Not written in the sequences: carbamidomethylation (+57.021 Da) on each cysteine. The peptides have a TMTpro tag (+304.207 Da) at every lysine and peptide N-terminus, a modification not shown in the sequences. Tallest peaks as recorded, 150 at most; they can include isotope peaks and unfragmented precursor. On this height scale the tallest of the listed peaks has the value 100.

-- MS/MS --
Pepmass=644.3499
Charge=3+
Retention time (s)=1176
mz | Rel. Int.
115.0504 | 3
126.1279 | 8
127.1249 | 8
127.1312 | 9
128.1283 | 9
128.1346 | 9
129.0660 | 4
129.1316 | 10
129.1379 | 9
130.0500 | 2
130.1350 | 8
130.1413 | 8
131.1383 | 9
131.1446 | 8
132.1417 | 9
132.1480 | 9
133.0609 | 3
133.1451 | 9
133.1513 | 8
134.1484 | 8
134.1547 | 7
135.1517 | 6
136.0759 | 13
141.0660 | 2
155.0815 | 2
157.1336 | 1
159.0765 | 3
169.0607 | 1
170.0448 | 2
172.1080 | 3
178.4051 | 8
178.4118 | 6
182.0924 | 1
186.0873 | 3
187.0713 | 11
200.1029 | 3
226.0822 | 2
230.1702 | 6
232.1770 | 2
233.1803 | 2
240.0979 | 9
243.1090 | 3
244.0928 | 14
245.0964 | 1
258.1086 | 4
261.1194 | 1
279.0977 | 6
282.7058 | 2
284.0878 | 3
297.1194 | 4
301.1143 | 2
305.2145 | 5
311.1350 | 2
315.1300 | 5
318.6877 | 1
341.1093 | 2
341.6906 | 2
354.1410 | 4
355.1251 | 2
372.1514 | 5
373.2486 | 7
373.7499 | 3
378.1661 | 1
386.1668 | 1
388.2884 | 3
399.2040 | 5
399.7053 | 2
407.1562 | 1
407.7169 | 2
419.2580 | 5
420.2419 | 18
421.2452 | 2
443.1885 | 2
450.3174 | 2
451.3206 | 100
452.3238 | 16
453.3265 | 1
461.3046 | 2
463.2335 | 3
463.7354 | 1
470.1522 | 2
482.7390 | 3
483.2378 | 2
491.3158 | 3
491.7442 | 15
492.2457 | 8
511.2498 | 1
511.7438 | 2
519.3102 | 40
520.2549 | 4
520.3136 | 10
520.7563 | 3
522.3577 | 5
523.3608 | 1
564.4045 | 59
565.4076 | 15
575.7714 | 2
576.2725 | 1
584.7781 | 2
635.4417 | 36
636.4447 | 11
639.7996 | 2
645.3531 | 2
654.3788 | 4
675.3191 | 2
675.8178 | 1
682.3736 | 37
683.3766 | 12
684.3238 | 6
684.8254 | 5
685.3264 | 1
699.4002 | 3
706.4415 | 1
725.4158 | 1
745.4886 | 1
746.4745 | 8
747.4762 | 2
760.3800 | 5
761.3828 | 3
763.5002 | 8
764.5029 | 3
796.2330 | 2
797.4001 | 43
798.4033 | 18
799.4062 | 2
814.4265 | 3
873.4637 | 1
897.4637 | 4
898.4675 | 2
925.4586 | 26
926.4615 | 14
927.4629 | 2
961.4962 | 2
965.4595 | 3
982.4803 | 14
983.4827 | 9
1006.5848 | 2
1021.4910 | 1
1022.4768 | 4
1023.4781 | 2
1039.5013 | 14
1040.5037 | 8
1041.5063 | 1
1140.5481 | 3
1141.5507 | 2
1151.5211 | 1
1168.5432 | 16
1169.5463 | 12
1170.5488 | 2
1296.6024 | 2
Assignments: y1 451.3206, y2 564.4045, y2²⁺ 282.7058, y3 635.4417, y4 763.5002, y7 1006.5848, b1 420.2419, b2 519.3102, b3 682.3736, b4 797.4001, b5 925.4586, b6 982.4803, b7 1039.5013, b8 1168.5432, b9 1296.6024, y4-H2O 745.4886, y4-NH3 746.4745, b6-NH3 965.4595, b7-H2O 1021.4910, b7-NH3 1022.4768, b8-NH3 1151.5211, a2 491.3158, a3 654.3788, a5 897.4637, a8 1140.5481, internal GG 115.0504, internal GE-CO 159.0765, internal GE-H2O 169.0607, internal QA-CO 172.1080, internal QG 186.0873, internal GE 187.0713, internal QA 200.1029, internal EQ-H2O 240.0979, internal QGG 243.1090, internal DQ 244.0928, internal EQ 258.1086, internal YD 279.0977, internal GEQ-H2O 297.1194, internal DQG 301.1143, internal GEQ 315.1300, internal QGGE 372.1514, internal VYD 378.1661, internal GEQA 386.1668, internal YDQ 407.1562, Imm-Y 136.0759, tag ion 305.2145, reporter ion 126.1279, reporter ion 127.1249, reporter ion 127.1312, reporter ion 128.1283, reporter ion 128.1346, reporter ion 129.1316, reporter ion 129.1379, reporter ion 130.1350, reporter ion 130.1413, reporter ion 131.1383, reporter ion 131.1446, reporter ion 132.1417, reporter ion 132.1480, reporter ion 133.1451, reporter ion 133.1513, reporter ion 134.1484, reporter ion 134.1547, reporter ion 135.1517, internal DQ+i 245.0964, b1+i 421.2452, y1+i 452.3238, y1+2i 453.3265, b2+i 520.3136, y2+i 565.4076, y3+i 636.4447, b3+i 683.3766, y4-NH3+i 747.4762, y4+i 764.5029, b4+i 798.4033, b4+2i 799.4062, a5+i 898.4675, b5+i 926.4615, b5+2i 927.4629, b6+i 983.4827, b7-NH3+i 1023.4781, b7+i 1040.5037, b7+2i 1041.5063, a8+i 1141.5507, b8+i 1169.5463, b8+2i 1170.5488
Assignment: DVYDQGGEQAIK
Conf.: 99%
Monoisotopic mass: 1930.0293 Da
Intensity explained: 82%
Backbone bonds with an ion: 11 of 11
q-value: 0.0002
Source protein: DnaJ homolog subfamily A member 4 (DNAJA4, Q8WW22)
Observed mass: 1930.028 Da

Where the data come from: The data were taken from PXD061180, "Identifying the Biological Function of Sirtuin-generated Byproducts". Sample species: Homo sapiens. Sample details: strain: HCT116; material: cell lysate; extract: soluble fraction after 48-58 °C heat gradient; multiplexed treatments: water control, O-acetyl-ADP-ribose, ADP-ribose, nicotinamide, NAD, AMP (1 mM each). The digesting enzyme was trypsin. Fragment spectra were generated by HCD and measured on Orbitrap Fusion Lumos.